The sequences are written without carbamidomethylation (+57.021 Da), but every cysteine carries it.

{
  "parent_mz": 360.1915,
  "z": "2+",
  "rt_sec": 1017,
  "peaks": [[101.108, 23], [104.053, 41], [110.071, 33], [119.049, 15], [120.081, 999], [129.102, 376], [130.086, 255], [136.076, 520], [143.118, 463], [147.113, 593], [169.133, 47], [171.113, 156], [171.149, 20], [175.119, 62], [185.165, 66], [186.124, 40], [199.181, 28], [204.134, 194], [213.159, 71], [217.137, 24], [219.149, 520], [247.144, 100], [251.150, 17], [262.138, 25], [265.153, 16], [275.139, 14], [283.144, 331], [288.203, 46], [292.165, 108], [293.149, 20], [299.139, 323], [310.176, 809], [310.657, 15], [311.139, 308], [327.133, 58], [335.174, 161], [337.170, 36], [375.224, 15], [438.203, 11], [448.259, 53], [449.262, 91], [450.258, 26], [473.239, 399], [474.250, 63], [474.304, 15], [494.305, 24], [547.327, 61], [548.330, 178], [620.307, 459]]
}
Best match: VGIDGMK
Chance of being right: 60%
Observed mass: 718.368 Da
Peak annotations: imm K = 101.108 | imm M = 104.053 | a2 = 129.102 | y1-NH3 = 130.086 | y1 = 147.113 | y6^2 = 310.657 | y3 = 335.174 | y6 = 620.307

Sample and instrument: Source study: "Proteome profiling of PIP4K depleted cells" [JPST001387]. Material from Homo sapiens was analysed. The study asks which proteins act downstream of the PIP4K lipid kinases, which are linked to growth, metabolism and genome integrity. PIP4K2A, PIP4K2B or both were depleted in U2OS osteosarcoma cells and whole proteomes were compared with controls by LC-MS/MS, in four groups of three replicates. The sample: strain: U2OS; material: cells. Proteins were digested with trypsin. Source instrument: Q Exactive.